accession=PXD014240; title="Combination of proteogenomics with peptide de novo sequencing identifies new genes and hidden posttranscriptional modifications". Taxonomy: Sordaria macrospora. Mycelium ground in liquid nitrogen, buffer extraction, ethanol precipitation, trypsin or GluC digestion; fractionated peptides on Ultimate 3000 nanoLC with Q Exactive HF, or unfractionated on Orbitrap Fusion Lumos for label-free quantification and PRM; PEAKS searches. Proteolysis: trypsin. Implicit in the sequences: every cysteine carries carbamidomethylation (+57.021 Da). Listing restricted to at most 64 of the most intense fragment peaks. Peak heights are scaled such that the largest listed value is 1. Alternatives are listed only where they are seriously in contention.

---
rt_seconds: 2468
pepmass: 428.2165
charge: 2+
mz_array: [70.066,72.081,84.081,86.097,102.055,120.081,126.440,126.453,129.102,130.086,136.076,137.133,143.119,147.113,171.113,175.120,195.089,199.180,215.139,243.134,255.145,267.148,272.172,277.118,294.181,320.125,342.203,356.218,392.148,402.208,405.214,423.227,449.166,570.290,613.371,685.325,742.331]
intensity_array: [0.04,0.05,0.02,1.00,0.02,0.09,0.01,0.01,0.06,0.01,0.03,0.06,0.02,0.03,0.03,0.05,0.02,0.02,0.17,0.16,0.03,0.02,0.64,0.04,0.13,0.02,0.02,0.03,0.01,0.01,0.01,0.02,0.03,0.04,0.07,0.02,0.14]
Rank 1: IGDFEFK, 99%
Modified residues: none
Calculated monoisotopic mass: 854.4174 Da
Mass error: +1.2 ppm
Matched intensity: 55%
Bond coverage: 6 of 6
From protein: Protein phosphatase 2C homolog 2 (SMACR_06516, A0A8S8ZGC1)
Termini: one end was not made by the enzyme
Residues the ladder does not order: none
Marked peaks: immonium K-NH3 (84.081) | immonium L/I (86.097) | immonium E (102.055) | immonium F (120.081) | y1-H2O+ (129.102) | y1-NH3+ (130.086) | a2+ (143.119) | y1+ (147.113) | b2+ (171.113) | int FE (277.118) | y2+ (294.181) | int GDF (320.125) | int DFE (392.148) | y3-H2O+ (405.214) | y3+ (423.227) | int GDFE (449.166) | y4+ (570.290) | y5+ (685.325) | y6+ (742.331)